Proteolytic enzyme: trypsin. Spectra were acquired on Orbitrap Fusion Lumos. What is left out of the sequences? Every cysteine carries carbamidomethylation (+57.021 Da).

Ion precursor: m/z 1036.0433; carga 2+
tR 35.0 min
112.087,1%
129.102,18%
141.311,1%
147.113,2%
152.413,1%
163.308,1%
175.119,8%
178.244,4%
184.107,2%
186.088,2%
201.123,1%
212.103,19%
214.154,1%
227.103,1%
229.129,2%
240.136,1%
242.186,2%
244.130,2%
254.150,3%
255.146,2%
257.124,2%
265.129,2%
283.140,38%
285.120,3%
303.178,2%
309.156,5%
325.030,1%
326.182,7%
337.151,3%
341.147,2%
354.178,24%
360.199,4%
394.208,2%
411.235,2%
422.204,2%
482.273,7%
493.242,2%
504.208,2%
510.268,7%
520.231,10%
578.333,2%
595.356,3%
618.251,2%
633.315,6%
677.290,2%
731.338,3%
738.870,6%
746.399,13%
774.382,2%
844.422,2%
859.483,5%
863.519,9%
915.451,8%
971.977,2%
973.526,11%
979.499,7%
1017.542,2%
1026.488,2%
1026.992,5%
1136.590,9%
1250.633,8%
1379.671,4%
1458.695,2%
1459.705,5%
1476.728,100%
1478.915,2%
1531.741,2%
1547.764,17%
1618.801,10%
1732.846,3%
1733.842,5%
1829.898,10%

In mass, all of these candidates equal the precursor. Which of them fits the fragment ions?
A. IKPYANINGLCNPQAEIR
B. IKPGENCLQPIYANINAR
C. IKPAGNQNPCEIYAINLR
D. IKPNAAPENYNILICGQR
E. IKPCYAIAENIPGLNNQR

Pick D, IKPNAAPENYNILICGQR.

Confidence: 0.99
Interpreted peaks:
  112.087 R-NH3 immonium
  175.119 y1
  184.107 PN-CO internal
  186.088 NA internal
  212.103 PN internal
  227.103 PE internal
  240.136 AAP internal
  242.186 b2
  257.124 NAA internal
  283.140 PNA internal
  303.178 y2
  341.147 PEN internal
  354.178 PNAA internal
  360.199 y3
  411.235 KPNA internal
  504.208 PENY internal
  520.231 y4
  578.333 b6-NH3
  595.356 b6
  618.251 PENYN internal
  633.315 y5
  731.338 PENYNI internal
  738.870 y12++
  746.399 y6
  774.382 y13++
  859.483 y7
  915.451 y16++
  973.526 y8
  979.499 y17++
  1136.590 y9
  1250.633 y10
  1379.671 y11
  1459.705 y12-NH3
  1476.728 y12
  1547.764 y13
  1618.801 y14
  1732.846 y15
  1733.842 y15 13C
  1829.898 y16